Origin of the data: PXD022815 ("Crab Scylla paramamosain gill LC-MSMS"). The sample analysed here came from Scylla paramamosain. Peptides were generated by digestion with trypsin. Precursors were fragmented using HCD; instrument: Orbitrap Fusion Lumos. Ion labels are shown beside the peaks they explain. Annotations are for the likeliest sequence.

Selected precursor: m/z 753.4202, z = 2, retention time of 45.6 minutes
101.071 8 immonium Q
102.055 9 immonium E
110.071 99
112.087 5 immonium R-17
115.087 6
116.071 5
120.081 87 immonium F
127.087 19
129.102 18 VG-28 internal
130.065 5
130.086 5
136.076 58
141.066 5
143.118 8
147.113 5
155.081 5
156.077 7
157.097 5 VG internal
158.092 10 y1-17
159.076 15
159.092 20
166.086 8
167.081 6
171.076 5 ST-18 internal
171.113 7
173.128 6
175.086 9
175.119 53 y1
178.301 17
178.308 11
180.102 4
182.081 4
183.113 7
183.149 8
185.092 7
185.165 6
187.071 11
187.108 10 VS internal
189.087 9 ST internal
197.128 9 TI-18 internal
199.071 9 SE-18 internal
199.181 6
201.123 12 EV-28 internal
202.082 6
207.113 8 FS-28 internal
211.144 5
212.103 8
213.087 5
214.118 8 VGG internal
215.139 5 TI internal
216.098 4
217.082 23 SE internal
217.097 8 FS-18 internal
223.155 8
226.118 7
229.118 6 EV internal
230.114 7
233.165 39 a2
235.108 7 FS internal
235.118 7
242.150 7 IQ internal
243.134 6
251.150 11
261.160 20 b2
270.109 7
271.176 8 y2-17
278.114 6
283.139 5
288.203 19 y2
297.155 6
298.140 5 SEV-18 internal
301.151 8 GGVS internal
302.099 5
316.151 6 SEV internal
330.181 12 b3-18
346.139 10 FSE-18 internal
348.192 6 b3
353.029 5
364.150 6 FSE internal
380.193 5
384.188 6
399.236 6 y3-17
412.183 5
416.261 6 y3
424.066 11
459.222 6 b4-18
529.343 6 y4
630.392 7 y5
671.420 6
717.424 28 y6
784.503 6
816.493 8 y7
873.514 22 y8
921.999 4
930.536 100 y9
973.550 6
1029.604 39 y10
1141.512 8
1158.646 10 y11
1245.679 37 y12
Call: LFSEVGGVSTIQLR 99%
Elemental formula: C67H112N18O21 | Calculated monoisotopic mass: 1504.8249 Da | Matched intensity: 58% | Backbone bonds with an ion: 12 of 13 | Protein's organism: Scylla paramamosain | Precursor neutral mass: 1504.826 Da